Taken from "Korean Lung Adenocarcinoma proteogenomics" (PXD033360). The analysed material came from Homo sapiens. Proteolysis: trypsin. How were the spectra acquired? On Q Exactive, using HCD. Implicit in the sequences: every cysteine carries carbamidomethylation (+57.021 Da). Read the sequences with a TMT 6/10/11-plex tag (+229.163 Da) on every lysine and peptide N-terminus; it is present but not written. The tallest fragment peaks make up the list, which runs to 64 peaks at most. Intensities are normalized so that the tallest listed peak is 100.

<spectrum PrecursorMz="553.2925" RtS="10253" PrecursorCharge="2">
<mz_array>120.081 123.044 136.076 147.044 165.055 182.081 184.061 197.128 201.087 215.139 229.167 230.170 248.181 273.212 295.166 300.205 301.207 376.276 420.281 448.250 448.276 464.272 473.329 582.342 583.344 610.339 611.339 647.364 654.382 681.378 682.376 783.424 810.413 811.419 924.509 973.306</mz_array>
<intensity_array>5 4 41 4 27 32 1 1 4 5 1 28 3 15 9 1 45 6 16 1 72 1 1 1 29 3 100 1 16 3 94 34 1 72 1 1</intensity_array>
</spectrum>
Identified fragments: Imm-F 120.081, Imm-Y 136.076, y1 182.081, internal AE 201.087, intact tag 230.170, a1 273.212, y2 295.166, b1 301.207, a2 420.281, b2 448.276, a3 583.344, b3 611.339, a4 654.382, b4 682.376, a5 783.424, b5 811.419, b6 924.509
Candidate peptides:
1. AFYAELY, very strong
Elemental formula: C52[13C]4H77N8[15N]O14
Theoretical neutral mass: 1104.5695 Da
From protein: Proteasome activator complex subunit 2 (PSME2, Q9UL46)
Position in protein: 211-217